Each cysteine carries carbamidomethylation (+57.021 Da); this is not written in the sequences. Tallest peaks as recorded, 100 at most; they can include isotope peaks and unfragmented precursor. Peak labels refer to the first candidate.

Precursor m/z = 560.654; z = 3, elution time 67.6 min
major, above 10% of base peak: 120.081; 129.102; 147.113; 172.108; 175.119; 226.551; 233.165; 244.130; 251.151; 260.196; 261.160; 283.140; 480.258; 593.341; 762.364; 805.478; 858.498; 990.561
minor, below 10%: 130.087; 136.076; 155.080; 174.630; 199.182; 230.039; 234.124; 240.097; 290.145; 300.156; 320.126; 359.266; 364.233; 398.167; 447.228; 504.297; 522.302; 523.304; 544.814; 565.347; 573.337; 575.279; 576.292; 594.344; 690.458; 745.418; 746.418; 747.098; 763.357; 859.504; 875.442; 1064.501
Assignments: 147.113 (y1) | 260.196 (y2) | 359.266 (y3) | 690.458 (y6) | 805.478 (y7) | 990.561 (y9) | 251.151 (b2) | 364.233 (b3) | 522.302 (b5) | 593.341 (b6) | 129.102 (y1-H2O) | 130.087 (y1-NH3) | 504.297 (b5-H2O) | 565.347 (a6) | 283.140 (PGQ internal) | 300.156 (DAL internal) | 398.167 (PGQD internal) | 120.081 (F immonium) | 594.344 (b6 M+1)
Suggested sequence: IHISAAPGQDALFVIK, high, 99%
PTMs: none | Formula: C78H126N20O21 | Calculated mass: 1678.9406 Da | Intensity explained: 43% | Bond coverage: 10 of 15 | Protein: Uncharacterized protein (FOMPIDRAFT_1023367, S8EDJ6) | Protein positions: 164-179

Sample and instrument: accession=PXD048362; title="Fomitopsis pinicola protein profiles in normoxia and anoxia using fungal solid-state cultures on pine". Derived from Fomitopsis pinicola. The protein sample was treated with trypsin for digestion. Mass spectrometer: Orbitrap Exploris 480.